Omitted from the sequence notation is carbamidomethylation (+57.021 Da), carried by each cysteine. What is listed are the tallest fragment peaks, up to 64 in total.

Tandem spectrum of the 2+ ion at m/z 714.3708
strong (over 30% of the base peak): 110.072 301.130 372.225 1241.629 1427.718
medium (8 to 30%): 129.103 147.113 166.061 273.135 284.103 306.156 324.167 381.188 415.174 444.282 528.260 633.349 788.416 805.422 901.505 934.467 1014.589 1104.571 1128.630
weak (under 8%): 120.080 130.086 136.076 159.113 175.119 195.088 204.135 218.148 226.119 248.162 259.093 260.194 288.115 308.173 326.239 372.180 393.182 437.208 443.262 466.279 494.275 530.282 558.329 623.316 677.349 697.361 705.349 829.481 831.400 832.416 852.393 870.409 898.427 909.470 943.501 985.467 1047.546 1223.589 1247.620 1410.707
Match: SVHGIEGAFSAPGAK
How sure: secure, 99%
Other candidates: none close
Modified residues: none | Chemical formula: C63H98N18O20 | Backbone bonds with an ion: 9 of 14 | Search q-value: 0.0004 | Source protein: Peptidase M20 dimerisation domain-containing protein (SMACR_06937, A0A8S8ZS56) | Protein positions: 371-385 | Observed mass: 1426.727 Da | Cleavage: one end was not made by the enzyme | Stretches of unproven order: S1-V2, G7-S10, P12-G13
Identified fragments: 110.072: immonium H; 120.080: immonium F; 129.103: y1-H2O; 130.086: y1-NH3; 147.113: y1; 159.113: a2; 195.088: HG internal; 218.148: y2; 226.119: APG internal; 306.156: b3-H2O; 308.173: HGI internal; 324.167: b3; 372.225: y4; 381.188: b4; 443.262: y5; 466.279: a5; 494.275: b5; 623.316: b6; 805.422: y9; 934.467: y10; 985.467: b10; 1047.546: y11; 1104.571: y12; 1241.629: y13

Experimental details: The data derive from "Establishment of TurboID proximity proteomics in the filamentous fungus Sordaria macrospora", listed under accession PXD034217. The specimen is from Sordaria macrospora. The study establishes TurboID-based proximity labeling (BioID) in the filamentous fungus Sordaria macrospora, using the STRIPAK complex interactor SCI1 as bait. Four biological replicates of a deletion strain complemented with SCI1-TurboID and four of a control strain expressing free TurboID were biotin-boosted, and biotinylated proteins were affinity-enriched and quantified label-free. Conditions of this sample: material: mycelium; medium: Sordaria Westergaard's medium with 50 nM biotin and 40 mg/L arginine; time: 4 days growth; treatment: biotin boost 10 µM, 30 min; extract: biotin affinity purification (Strep-Tactin). Digestion: trypsin. The mass spectrometer used for acquisition was Q Exactive HF. Fragments with a clear isotope pattern were recalculated as singly charged ions.